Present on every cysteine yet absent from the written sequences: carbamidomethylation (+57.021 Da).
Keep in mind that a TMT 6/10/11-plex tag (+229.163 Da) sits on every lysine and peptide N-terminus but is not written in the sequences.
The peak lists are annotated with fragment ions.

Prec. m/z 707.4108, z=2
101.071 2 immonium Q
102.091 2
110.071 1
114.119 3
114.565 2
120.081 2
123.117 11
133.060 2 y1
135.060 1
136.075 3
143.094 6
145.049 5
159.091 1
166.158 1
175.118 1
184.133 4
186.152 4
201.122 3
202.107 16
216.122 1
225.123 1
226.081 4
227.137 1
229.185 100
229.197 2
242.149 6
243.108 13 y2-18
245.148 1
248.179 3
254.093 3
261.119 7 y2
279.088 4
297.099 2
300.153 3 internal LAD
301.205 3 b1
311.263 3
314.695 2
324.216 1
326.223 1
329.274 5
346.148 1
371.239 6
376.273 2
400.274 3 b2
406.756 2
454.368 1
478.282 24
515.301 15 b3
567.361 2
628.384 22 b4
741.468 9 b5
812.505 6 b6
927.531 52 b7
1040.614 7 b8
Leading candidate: AVDILADIIQN (prob. 99%)
Modifications: only the fixed ones
Calculated mass: 1412.8078 Da
Precursor mass error: -0.5 ppm
Intensity explained: 37%
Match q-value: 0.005
Protein match: Mitochondrial-processing peptidase subunit beta (NEMVEDRAFT_v1g168160, A7S9Y6)
Taxon: Nematostella vectensis
Observed mass: 1412.807 Da

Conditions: Species: Nematostella vectensis. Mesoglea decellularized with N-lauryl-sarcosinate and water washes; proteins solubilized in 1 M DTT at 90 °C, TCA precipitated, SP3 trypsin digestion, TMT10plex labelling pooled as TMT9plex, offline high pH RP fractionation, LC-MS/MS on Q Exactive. Sample details: material: decellularized mesoglea (extracellular matrix). The protease here was trypsin. The peptides were measured on Q Exactive.